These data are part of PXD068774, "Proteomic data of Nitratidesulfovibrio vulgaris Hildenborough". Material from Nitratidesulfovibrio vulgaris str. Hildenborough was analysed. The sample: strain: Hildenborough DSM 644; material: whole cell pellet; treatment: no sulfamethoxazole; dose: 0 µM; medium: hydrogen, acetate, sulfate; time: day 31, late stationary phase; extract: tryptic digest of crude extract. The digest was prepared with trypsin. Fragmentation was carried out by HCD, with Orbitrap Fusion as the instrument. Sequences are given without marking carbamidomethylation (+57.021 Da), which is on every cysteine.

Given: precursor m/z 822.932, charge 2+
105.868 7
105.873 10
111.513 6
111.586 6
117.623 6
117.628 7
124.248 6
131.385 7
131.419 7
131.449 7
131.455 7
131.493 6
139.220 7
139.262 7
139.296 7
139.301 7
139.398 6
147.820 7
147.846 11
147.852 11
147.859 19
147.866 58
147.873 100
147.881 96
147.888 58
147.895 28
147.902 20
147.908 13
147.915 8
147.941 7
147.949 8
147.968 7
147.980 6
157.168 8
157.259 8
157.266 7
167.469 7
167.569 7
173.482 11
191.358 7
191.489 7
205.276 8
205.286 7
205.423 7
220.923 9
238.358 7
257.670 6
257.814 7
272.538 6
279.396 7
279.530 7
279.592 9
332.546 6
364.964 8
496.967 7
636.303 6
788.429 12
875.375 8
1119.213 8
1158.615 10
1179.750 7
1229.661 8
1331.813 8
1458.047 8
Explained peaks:
| m/z | ion |
|---|---|
| 788.429 | y8 |
| 1158.615 | y12 |
| 1229.661 | y13 |
What it could be: {"NTTVAAAVEAAETGALR": 0.60}